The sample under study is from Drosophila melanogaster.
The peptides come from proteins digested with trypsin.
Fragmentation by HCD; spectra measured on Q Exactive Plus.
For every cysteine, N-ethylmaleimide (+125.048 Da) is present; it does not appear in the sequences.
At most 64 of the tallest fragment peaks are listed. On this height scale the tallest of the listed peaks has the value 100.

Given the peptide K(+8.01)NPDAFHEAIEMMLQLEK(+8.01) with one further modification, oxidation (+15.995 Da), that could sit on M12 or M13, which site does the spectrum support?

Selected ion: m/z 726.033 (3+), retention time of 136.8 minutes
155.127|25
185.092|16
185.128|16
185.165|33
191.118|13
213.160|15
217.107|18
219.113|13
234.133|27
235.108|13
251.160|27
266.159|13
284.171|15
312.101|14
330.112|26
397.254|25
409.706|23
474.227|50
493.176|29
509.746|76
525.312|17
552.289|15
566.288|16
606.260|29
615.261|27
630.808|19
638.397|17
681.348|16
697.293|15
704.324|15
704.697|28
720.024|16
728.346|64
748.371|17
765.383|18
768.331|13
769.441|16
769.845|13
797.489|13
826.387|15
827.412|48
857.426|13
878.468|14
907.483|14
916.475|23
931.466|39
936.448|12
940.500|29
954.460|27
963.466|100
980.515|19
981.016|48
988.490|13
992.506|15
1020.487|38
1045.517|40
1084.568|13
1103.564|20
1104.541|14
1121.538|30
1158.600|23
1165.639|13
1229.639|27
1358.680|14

Localization to M12 is in line with b12++ at 704.324 and y6 at 769.441; localization to M13 is not. The site turns out to be M12: K(+8.01)NPDAFHEAIEM(+15.99)MLQLEK(+8.01).

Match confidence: 98%
Fragment assignments:
155.127 → y1
284.171 → y2
397.254 → y3
525.312 → y4
638.397 → y5
769.441 → y6
916.475 → y7
1045.517 → y8
1158.600 → y9
1229.639 → y10
1358.680 → y11
748.371 → y12++
857.426 → y14++
963.466 → y16++
1020.487 → y17++
251.160 → b2
681.348 → b6
409.706 → b7++
474.227 → b8++
509.746 → b9++
566.288 → b10++
630.808 → b11++
704.324 → b12++
769.845 → b13++
826.387 → b14++
266.159 → y2-H2O
1165.639 → y10-CH4SO
931.466 → y16-CH4SO++
954.460 → y16-H2O++
988.490 → y17-CH4SO++
234.133 → b2-NH3
704.697 → p-CH4SO+++
720.024 → p-H2O+++
185.128 → internal AI
191.118 → internal AF-CO
219.113 → internal AF
697.293 → internal PDAFHE